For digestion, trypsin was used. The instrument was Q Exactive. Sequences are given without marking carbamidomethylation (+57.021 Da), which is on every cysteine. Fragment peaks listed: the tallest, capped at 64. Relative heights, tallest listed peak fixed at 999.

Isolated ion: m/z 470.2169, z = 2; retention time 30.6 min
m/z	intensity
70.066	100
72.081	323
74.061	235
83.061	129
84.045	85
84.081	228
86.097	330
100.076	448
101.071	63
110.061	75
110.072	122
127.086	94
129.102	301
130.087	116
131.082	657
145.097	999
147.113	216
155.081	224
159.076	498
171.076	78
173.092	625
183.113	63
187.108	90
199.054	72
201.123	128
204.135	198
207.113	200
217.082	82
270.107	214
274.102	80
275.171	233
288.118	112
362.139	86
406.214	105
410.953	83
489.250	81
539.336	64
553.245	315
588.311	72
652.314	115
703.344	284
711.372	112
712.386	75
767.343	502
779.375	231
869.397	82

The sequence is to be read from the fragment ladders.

The precursor is at m/z 470.2169, its charge is 2+, and its neutral mass is 938.419 Da.

Reading the y ions from the C-terminus, with water plus a proton (19.018) as the start:
y1 147.113: +128.095 = K
y2 204.135: +57.022 = G
y3 275.171: +71.036 = A
y4 406.214: +131.043 = M
y5 553.245: +147.031 = M(+15.99)
y6 652.314: +99.069 = V
y7 767.343: +115.029 = D
Remainder from the last y ion to MH+: 172.08 = a gap that may be A + T (this step gives no order)

From a start of one proton (1.007), the b ions read from the N-terminal end:
b2 173.092: +172.085 = a gap that may be A + T (this step gives no order)
b3 288.118: +115.026 = D

So far the sequence reads [172.085]DVM(ox)MAGK, with masses in place of the unread parts.

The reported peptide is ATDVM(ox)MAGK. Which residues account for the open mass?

172.085: AT, 172.085 by calculation
The whole peptide comes to 938.420 Da, against 938.419 measured.

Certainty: very likely
Not ruled out: ATDVMM(ox)AGK [long shot]
Labelled peaks (top candidate):
72.081	immonium V
74.061	immonium T
84.081	immonium K-NH3
129.102	y1-H2O
130.087	y1-NH3
145.097	a2
147.113	y1
155.081	b2-H2O
173.092	b2
187.108	y2-NH3
204.135	y2
217.082	internal TD
270.107	b3-H2O
275.171	y3
288.118	b3
362.139	internal DVM(ox)
406.214	y4
489.250	y5-CH4SO
553.245	y5
652.314	y6
703.344	y7-CH4SO
767.343	y7